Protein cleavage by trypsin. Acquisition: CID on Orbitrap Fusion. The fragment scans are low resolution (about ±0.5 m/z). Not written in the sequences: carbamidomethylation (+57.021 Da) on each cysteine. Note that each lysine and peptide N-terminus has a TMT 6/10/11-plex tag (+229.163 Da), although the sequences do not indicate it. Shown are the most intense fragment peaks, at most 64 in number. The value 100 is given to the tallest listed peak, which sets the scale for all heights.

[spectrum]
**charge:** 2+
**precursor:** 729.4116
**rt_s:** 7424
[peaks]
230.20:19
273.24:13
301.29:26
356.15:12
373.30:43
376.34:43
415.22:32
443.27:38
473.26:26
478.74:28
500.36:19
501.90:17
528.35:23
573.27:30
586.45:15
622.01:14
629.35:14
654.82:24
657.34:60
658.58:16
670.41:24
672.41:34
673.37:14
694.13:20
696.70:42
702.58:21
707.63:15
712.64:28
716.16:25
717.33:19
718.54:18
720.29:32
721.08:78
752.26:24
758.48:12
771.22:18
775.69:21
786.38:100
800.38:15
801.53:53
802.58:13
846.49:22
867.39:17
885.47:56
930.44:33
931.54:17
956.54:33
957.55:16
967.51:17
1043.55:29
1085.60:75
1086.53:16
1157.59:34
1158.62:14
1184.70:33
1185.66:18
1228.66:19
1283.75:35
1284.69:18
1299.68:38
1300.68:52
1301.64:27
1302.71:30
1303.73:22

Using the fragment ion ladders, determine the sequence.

Precursor m/z 729.4116, charge 2+, neutral mass 1456.809 Da.

y fragments, read from the C-terminus, starting with one water and one proton (19.018):
y? 373.30: +354.28 = residues left unassigned
y? 573.27: +199.97 = possibly A + E, or L/I + S, or T + V (order not shown)
y? 672.41: +99.14 = V
y? 801.53: +129.12 = E
y? 930.44: +128.91 = E
y? 1043.55: +113.11 = L/I
y? 1157.59: +114.04 = N
Remainder from the last y ion to MH+: 300.23 = A with the terminal +229.16

b series (read from the N-terminus; start 1.007, a proton):
b1 301.29: +300.28 = A with the terminal +229.16
b2 415.22: +113.93 = N
b3 528.35: +113.13 = L/I
b4 657.34: +128.99 = E
b5 786.38: +129.04 = E
b6 885.47: +99.09 = V
b7 956.54: +71.07 = A
b8 1085.60: +129.06 = E
b9 1184.70: +99.10 = V
b10 1283.75: +99.05 = V
The last b ion falls 156.06 short of MH+ minus water, which corresponds to R

matched_peptide = ANLEEVAEVVR; calculated_mass = 1456.809 Da. The steps do not tell L from I, so the letters chosen there are not shown by the ladders.

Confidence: secure
Labelled peaks: 786.38 is b5; 1085.60 is b8; 657.34 is b4; 885.47 is b6; 801.53 is y7; 373.30 is y3; 1283.75 is b10; 672.41 is y6; 1157.59 is y10; 930.44 is y8; 1184.70 is b9; 956.54 is b7; 720.29 is prec-H2O^2; 415.22 is b2; 573.27 is y5; 1043.55 is y9; 301.29 is b1; 528.35 is b3; 500.36 is a3; 1185.66 is b9 13C; 1284.69 is b10 13C; 931.54 is y8 13C; 867.39 is b6-H2O; 957.55 is b7 13C; 1086.53 is b8 13C; 1158.62 is y10 13C; 629.35 is a4; 673.37 is y6 13C; 802.58 is y7 13C; 273.24 is a1; 356.15 is y3-NH3